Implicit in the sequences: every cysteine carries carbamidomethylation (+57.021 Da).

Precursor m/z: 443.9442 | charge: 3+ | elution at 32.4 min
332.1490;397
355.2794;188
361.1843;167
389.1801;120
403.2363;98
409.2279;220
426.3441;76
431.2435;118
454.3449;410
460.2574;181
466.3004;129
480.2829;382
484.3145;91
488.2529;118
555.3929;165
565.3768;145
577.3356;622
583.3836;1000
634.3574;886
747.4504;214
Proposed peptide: KLLVELGPAYVK (prob. 0.90)
PTMs: none
Calculated mass: 1328.8068 Da
Backbone bonds with an ion: 5 of 11
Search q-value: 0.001
Order taken from the database: K1-V4, A9-K12
Peak identities:
389.1801	int GPAY
426.3441	a4
454.3449	b4
480.2829	y4
565.3768	b5-H2O
577.3356	y5
583.3836	b5
634.3574	y6

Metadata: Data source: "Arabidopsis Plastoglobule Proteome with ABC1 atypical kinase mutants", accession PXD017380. Taxon: Arabidopsis thaliana. Digestion protease: trypsin. Which instrument? Q Exactive.